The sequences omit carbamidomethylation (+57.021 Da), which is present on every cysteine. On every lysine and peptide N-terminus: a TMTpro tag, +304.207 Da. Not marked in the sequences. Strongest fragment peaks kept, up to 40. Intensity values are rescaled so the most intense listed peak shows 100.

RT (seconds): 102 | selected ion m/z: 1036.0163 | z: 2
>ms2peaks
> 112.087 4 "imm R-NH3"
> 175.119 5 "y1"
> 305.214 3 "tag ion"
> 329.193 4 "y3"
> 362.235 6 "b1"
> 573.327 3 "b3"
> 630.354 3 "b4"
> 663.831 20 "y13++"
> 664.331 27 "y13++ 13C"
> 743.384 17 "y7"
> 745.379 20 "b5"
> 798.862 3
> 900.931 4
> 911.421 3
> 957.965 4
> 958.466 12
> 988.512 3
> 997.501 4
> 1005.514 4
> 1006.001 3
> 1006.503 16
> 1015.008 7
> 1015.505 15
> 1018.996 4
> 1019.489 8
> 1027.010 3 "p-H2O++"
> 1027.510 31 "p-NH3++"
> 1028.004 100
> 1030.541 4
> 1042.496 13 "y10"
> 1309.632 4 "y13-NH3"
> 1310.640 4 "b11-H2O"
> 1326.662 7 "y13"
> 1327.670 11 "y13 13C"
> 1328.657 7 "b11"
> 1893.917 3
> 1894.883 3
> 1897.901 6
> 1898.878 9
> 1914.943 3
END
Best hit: GPNGDAGRP[Oxidation]GEP[Oxidation]GLMGPR (confidence 0.20); alternatively GPNGDAGRP[Oxidation]GEPGLM[Oxidation]GPR (confidence 0.15)
The doubt is over which residue is modified.
Measured neutral mass: 2070.018 Da

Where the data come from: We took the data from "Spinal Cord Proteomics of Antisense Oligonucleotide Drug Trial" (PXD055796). The biological source of the sample is Homo sapiens. Experimental condition: run type: fraction series; material: spinal cord tissue; extract: high-pH reversed-phase peptide fraction; fraction: 54. enzyme=trypsin. For these measurements the instrument was Orbitrap Astral and fragmentation was done by HCD.